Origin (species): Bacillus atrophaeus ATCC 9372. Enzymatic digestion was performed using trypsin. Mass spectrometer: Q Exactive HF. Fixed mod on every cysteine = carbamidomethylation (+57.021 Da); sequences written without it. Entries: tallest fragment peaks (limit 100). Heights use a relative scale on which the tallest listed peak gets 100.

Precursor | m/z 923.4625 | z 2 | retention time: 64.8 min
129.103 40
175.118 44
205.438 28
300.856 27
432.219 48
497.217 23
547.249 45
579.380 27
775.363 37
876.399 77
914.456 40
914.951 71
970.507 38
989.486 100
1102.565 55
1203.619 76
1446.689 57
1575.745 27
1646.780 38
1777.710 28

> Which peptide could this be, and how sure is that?
KAAENETLLTLDDQER, probability 0.99

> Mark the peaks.
y1+ = 175.118, y3+ = 432.219, y4+ = 547.249, y6+ = 775.363, y7+ = 876.399, y8+ = 989.486, y9+ = 1102.565, y10+ = 1203.619, y12+ = 1446.689, y13+ = 1575.745, y14+ = 1646.780, b9+ = 970.507, p-H2O++ = 914.456, p-NH3++ = 914.951

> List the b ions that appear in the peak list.
b9.

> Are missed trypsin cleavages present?
1; cleavage was missed after K1.